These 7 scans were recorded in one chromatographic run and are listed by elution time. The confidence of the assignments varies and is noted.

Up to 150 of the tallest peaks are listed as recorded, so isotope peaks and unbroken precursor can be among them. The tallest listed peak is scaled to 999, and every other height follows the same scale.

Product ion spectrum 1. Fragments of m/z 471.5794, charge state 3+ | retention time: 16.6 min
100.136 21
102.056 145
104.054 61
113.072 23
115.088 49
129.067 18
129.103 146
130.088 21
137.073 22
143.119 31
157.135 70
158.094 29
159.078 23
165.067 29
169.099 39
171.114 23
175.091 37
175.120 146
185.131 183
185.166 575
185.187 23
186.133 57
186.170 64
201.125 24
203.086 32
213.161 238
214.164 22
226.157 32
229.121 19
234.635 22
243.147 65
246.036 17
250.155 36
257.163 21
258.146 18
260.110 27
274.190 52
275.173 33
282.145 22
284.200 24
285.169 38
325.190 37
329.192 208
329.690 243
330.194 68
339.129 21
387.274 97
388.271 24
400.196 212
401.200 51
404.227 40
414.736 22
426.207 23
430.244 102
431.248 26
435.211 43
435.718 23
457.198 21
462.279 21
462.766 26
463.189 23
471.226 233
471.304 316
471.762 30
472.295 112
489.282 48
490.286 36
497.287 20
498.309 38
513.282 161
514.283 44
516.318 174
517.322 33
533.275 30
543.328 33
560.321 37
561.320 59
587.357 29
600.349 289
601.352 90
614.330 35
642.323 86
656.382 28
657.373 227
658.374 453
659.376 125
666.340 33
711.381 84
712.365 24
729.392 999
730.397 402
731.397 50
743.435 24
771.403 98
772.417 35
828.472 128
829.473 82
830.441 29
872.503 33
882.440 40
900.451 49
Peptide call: RQDIEDS(-18.01)AELVR (low, 60%); RQDIED(-18.01)SAELVR (very low, 30%)
Fragment assignments under the best match: 400.20 -> b3, 516.32 -> y4, 513.28 -> b4, 175.12 -> y1, 102.06 -> imm(E), 771.40 -> y7, 387.27 -> y3, 642.32 -> b5, 274.19 -> y2, 401.20 -> b3 isotope, 900.45 -> y8, 514.28 -> b4 isotope, 882.44 -> y8-H2O, 498.31 -> y4-H2O, 285.17 -> b2, 614.33 -> a5, 517.32 -> y4 isotope, 587.36 -> y5, 158.09 -> y1-NH3, 656.38 -> y6, 257.16 -> y2-NH3

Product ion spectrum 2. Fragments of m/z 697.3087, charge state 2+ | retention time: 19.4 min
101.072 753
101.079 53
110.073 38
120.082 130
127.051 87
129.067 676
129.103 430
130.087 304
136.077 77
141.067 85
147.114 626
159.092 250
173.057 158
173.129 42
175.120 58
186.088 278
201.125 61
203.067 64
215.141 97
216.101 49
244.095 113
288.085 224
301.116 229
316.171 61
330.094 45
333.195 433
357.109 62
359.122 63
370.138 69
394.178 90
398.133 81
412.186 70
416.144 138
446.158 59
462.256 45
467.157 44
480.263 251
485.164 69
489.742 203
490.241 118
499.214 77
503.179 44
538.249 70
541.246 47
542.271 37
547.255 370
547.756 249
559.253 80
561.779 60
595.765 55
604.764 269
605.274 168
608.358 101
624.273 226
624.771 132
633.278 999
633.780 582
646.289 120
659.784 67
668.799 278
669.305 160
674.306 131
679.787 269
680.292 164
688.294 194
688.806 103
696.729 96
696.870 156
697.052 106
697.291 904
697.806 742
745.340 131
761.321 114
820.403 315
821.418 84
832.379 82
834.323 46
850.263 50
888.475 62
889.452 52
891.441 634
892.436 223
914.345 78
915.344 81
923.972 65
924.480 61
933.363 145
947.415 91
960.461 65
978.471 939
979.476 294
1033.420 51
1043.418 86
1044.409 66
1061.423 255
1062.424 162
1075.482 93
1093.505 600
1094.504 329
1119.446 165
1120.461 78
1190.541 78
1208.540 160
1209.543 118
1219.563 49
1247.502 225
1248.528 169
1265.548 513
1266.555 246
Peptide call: GAGDDSAD(-18.01)DKFWK (low, 45%); GAGDDSADD(-18.01)KFWK (low, 45%)
Fragment assignments under the best match: 633.28 -> y11++, 978.47 -> y8, 101.07 -> a2, 129.07 -> b2, 891.44 -> y7, 147.11 -> y1, 1093.51 -> y9, 633.78 -> y11++ isotope, 1265.55 -> y11, 333.20 -> y2, 129.10 -> y1-H2O, 547.26 -> y9++, 1094.50 -> y9 isotope, 820.40 -> y6, 130.09 -> y1-NH3, 979.48 -> y8 isotope, 186.09 -> b3, 668.80 -> y12++, 604.76 -> y10++, 1061.42 -> b11, 480.26 -> y3, 159.09 -> imm(W), 547.76 -> y9++ isotope, 1266.56 -> y11 isotope, 301.12 -> b4, 624.27 -> y11-H2O++, 1247.50 -> b12, 288.09 -> int. GDD, 892.44 -> y7 isotope, 489.74 -> y8++, 1248.53 -> y11-NH3, 1062.42 -> b11 isotope, 1208.54 -> y10, 669.31 -> y12++ isotope, 173.06 -> int. GD, 416.14 -> b5, 624.77 -> y11-H2O++ isotope, 120.08 -> imm(F), 490.24 -> y8++ isotope, 1209.54 -> y10 isotope, 244.10 -> int. AGD, 608.36 -> y4, 1075.48 -> y9-H2O, 1043.42 -> b11-H2O, 915.34 -> b10 isotope, 398.13 -> b5-H2O, 914.35 -> b10, 412.19 -> int. AD(-18.01)DK, 538.25 -> y9-H2O++, 485.16 -> b6-H2O, 960.46 -> y8-H2O, 203.07 -> int. DS, 359.12 -> int. AGDD, 316.17 -> y2-NH3, 595.77 -> y10-H2O++, 462.26 -> y3-H2O, 503.18 -> b6

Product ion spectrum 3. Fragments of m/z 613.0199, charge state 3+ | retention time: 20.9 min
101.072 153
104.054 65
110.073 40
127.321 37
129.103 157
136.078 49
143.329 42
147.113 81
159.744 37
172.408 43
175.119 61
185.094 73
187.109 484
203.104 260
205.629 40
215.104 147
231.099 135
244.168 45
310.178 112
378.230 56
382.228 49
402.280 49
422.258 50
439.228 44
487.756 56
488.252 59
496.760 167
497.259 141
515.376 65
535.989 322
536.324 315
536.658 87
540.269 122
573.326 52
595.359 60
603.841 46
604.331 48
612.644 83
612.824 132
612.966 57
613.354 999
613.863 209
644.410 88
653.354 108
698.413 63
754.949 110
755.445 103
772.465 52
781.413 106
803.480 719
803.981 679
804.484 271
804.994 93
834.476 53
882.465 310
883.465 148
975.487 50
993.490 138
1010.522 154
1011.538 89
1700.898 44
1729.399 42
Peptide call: TEPLLRDPAAQELVKR via the M+1 peak (high, 99%)
Fragment assignments: 803.48 -> y14++, 803.98 -> y14++ isotope, 535.99 -> y14+++, 536.32 -> y14+++ isotope, 804.48 -> y14++ 2nd isotope, 203.10 -> a2, 101.07 -> imm(Q), 231.10 -> b2, 754.95 -> y13++, 755.45 -> y13++ isotope, 644.41 -> y5, 536.66 -> y14+++ 2nd isotope, 515.38 -> y4, 698.41 -> y12++, 175.12 -> y1, 595.36 -> int. PLLRD, 378.23 -> y6-NH3++, 772.47 -> y6, 422.26 -> y7++, 402.28 -> y3

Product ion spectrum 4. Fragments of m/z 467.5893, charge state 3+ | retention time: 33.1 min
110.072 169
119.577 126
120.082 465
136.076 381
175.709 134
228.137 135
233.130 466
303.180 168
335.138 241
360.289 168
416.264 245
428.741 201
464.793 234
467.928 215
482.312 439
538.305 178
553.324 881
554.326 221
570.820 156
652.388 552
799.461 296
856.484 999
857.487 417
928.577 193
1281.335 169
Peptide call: PYGNIGFVHLQR (high, 99%)
Fragment assignments: 856.48 -> y7, 553.32 -> y4, 652.39 -> y5, 233.13 -> a2, 120.08 -> imm(F), 857.49 -> y7 isotope, 136.08 -> imm(Y), 799.46 -> y6, 416.26 -> y3, 335.14 -> int. YGN, 554.33 -> y4 isotope, 428.74 -> y7++, 110.07 -> imm(H), 303.18 -> y2, 570.82 -> y10++, 228.14 -> int. NI

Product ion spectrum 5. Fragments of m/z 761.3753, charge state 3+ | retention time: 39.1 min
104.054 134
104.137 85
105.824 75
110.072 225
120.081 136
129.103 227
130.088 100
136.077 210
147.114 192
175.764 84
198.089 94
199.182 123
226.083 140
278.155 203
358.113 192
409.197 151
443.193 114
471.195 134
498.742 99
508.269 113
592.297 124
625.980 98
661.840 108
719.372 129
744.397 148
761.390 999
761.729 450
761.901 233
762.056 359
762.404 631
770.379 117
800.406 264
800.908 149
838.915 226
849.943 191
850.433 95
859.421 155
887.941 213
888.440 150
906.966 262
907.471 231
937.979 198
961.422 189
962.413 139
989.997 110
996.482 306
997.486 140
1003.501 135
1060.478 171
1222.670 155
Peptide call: QD(-18.01)MLNVYDVLLHDHVVMMK (medium, 80%); anything else (very low, 20%)
Fragment assignments: 996.48 -> y8, 800.41 -> y13++, 906.97 -> y15++, 907.47 -> y15++ isotope, 129.10 -> y1-H2O, 110.07 -> imm(H), 887.94 -> b15++, 136.08 -> imm(Y), 278.16 -> y2, 147.11 -> y1, 849.94 -> y14++, 961.42 -> b8, 1060.48 -> b9, 859.42 -> y7, 1222.67 -> y10, 409.20 -> y3, 888.44 -> b15++ isotope, 800.91 -> y13++ isotope, 744.40 -> y6, 226.08 -> b2, 997.49 -> y8 isotope, 104.05 -> imm(M), 508.27 -> y4, 130.09 -> y1-NH3, 498.74 -> y8++, 198.09 -> a2

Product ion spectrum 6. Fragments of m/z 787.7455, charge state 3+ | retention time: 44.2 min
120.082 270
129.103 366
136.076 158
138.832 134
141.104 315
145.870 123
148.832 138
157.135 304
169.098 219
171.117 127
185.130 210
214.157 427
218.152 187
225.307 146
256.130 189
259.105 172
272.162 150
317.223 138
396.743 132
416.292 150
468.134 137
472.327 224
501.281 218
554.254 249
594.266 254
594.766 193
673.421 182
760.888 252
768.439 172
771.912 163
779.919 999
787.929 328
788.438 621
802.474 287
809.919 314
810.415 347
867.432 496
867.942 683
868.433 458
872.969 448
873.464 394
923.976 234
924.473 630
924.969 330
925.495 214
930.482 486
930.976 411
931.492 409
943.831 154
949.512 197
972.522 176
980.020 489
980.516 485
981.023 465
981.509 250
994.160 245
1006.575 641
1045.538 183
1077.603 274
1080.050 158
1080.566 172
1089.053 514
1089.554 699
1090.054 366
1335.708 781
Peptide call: ALSMVDGAVLLVDASEGPLPQTR plus a sodium ion in place of a proton (+21.982 Da), site not determined (low, 40%); anything else (low, 60%)
Fragment assignments: 1089.55 -> y21++ isotope, 1089.05 -> y21++, 980.02 -> y19++, 930.48 -> y18++, 980.52 -> y19++ isotope, 981.02 -> y19++ 2nd isotope, 872.97 -> y17++, 930.98 -> y18++ isotope, 873.46 -> y17++ isotope, 1090.05 -> y21++ 2nd isotope, 157.14 -> a2, 501.28 -> y4, 185.13 -> b2, 1045.54 -> y20++, 768.44 -> y7, 1080.05 -> y21-H2O++, 272.16 -> b3

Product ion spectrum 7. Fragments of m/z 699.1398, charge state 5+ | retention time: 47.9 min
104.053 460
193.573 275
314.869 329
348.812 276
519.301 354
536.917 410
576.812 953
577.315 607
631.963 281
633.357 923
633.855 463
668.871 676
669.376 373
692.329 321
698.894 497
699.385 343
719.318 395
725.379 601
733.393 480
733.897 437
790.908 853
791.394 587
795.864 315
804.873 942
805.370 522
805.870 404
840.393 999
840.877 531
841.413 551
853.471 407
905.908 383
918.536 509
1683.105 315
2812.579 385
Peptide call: TIVHDLFANTETVEAMTDEALDALKHGEVQR, carrying a calcium ion in place of two protons (+37.947 Da) at an undetermined site (low, 40%); anything else (low, 60%)
Fragment assignments: 840.39 -> b15++, 576.81 -> y10++, 804.87 -> b14++, 633.36 -> y11++, 790.91 -> y14++, 668.87 -> y12++, 577.32 -> y10++ isotope, 725.38 -> y6, 805.37 -> b14++ isotope, 733.39 -> y13++, 633.86 -> y11++ isotope, 104.05 -> imm(M), 733.90 -> y13++ isotope, 853.47 -> y7, 805.87 -> b14++ 2nd isotope, 905.91 -> b16++, 669.38 -> y12++ isotope, 519.30 -> y9++, 795.86 -> b14-H2O++

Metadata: Recorded for this sample: material: cells; genotype: wild type; treatment: electron donor: ethanol; dose: 20 mM; medium: sulfate basal medium with cobalt and vitamin B12; time: mid-exponential phase. The enzyme used for digestion was trypsin. Fragmentation: HCD; instrument: Orbitrap Exploris 480.